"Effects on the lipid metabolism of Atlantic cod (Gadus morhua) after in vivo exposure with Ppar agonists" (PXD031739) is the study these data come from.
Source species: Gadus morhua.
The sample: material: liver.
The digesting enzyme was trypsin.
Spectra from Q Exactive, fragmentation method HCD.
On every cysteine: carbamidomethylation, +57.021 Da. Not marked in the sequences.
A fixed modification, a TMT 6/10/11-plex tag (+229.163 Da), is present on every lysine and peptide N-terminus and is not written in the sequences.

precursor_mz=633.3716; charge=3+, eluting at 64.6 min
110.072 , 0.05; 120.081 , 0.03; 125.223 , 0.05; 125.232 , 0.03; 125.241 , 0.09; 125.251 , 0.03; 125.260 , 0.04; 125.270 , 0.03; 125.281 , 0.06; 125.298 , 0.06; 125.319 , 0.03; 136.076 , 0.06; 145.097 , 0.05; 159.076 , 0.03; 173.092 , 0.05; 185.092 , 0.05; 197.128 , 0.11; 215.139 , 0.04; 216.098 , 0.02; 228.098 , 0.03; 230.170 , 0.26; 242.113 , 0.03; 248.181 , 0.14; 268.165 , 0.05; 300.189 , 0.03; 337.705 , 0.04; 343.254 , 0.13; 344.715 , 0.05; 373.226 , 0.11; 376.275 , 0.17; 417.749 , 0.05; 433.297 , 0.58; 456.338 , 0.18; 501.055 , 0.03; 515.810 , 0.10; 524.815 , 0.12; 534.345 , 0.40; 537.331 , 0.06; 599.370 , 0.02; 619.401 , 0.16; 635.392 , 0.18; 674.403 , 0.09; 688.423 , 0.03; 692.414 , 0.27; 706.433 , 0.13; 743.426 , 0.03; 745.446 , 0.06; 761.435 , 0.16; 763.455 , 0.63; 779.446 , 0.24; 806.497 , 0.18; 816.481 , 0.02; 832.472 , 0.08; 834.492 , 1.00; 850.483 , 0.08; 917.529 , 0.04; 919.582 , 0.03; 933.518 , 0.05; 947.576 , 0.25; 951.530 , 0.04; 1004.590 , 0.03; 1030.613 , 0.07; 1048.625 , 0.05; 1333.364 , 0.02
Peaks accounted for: y1 +K = 376.275 | y2 +G = 433.297 | y3 +T = 534.345 | y4 +T = 635.392 | y5 +G = 692.414 | y6 +S = 779.446 | y7 +A = 850.483 | y8 +T = 951.530 | b1 +L = 343.254 | b2 +L = 456.338 | b3 +Y = 619.401 | b4 +S = 706.433 | b5 +G = 763.455 | b6 +A = 834.492 | b7 +L = 947.576 | b8 +T = 1048.625 | y5-H2O = 674.403 | y5-H2O++ = 337.705 | y6-H2O = 761.435 | y7-H2O = 832.472 | y8-H2O = 933.518 | b4-H2O = 688.423 | b5-H2O = 745.446 | b6-H2O = 816.481 | b8-H2O = 1030.613 | a6 = 806.497 | a7 = 919.582 | internal-TA-CO = 145.097 | internal-AS = 159.076 | internal-TA = 173.092 | internal-LT-H2O = 197.128 | internal-LT = 215.139 | internal-SGA = 216.098 | Y immonium = 136.076 | tag ion = 230.170
Proposed peptide: LLYSGALTASGTTGK
Assignment confidence: 0.99
Lower-ranked matches: n/a
Modifications: only the fixed ones
Calculated mass: 1897.0926 Da
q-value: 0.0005
Measured neutral mass: 1897.093 Da
Order not fixed by the main ion series: none